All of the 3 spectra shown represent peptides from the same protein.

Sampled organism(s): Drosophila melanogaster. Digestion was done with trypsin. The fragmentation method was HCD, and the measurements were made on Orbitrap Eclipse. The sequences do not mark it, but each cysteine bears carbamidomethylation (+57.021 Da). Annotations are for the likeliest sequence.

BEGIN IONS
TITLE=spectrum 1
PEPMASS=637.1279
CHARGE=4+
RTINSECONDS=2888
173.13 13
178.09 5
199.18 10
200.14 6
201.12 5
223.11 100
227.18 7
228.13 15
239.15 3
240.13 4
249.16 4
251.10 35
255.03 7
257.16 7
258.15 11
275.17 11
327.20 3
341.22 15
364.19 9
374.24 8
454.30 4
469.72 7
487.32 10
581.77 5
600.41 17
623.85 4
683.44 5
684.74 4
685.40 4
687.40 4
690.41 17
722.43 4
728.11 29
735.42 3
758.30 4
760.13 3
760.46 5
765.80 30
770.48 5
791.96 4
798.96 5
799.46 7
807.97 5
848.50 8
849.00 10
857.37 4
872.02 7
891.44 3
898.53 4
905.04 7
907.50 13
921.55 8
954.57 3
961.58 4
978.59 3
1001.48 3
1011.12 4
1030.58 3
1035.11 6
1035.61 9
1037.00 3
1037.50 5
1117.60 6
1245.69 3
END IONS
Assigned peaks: y2 (275.17), y3 (374.24), y4 (487.32), y5 (600.41), y10 (1117.60), y11 (1245.69), y12^2 (687.40), y14^2 (807.97), y15^2 (872.02), y16^2 (921.55), y18^2 (1035.11), y18^3 (690.41), y19^3 (728.11), y20^3 (765.80), b2 (251.10), b3 (364.19), y2-H2O (257.16), y2-NH3 (258.15), y14-H2O^2 (798.96), y14-NH3^2 (799.46), a2 (223.11), internal-IL-CO (199.18), internal-LN-CO (200.14), internal-IL (227.18), internal-LN (228.13), internal-NIV (327.20), internal-ILN (341.22), internal-ILNI (454.30), y18^2 M+1 (1035.61)
Potential peptides:
1. SYILNIVKQIKKSGCNVLLVQK (prob. 0.99)

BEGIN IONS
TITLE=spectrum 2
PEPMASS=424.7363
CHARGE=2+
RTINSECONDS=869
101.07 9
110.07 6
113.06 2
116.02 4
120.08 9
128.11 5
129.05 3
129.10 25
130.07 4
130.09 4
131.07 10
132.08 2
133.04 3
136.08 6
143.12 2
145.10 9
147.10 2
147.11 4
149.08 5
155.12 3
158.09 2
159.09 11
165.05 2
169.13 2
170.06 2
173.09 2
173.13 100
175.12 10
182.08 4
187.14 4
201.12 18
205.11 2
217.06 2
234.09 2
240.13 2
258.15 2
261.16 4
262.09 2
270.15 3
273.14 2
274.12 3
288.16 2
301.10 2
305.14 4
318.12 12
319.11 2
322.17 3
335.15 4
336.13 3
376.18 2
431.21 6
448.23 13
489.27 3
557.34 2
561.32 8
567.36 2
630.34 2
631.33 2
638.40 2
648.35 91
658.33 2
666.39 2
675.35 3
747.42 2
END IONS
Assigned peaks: y1 (175.12), y2 (335.15), y3 (448.23), y4 (561.32), y5 (648.35), y6 (747.42), b2 (201.12), b3 (288.16), y1-NH3 (158.09), y2-NH3 (318.12), y3-NH3 (431.21), y5-H2O (630.34), y5-NH3 (631.33), b3-H2O (270.15), a2 (173.13), internal-IC (274.12), imm C(cam) (133.04)
Potential peptides:
1. TVSIICR (prob. 0.99)

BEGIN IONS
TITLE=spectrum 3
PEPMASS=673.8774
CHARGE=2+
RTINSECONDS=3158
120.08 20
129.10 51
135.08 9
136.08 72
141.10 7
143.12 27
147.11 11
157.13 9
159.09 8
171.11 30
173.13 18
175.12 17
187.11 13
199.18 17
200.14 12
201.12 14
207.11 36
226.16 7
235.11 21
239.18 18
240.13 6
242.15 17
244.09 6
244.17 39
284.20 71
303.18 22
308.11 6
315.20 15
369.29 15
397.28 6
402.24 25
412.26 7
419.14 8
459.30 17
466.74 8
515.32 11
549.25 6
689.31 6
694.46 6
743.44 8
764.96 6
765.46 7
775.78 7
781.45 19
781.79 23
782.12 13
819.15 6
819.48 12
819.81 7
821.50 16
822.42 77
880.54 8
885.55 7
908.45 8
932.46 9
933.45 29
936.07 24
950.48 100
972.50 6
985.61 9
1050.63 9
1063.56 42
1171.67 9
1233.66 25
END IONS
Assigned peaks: y1 (147.11), y2 (244.17), y3 (315.20), y4 (402.24), y5 (515.32), y7 (822.42), y8 (950.48), y9 (1063.56), y11 (1233.66), b2 (171.11), b3 (284.20), b4 (397.28), y1-H2O (129.10), y2-H2O (226.16), y8-H2O (932.46), y8-NH3 (933.45), y8-H2O^2 (466.74), a2 (143.12), a4 (369.29), internal-IS-CO (173.13), internal-IS (201.12), internal-IQ (242.15), internal-FC (308.11), internal-GLIQ (412.26), internal-IQFC (549.25), imm F (120.08)
Potential peptides:
1. IGLIQFCISAPK (prob. 0.99)

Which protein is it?
T-complex protein 1 subunit delta (CCT4, Q9VK69).

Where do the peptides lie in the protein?
IGLIQFCISAPK (240-251), SYILNIVKQIKKSGCNVLLVQK (275-296), TVSIICR (378-384).

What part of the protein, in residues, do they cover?
41 out of 533 residues (8%).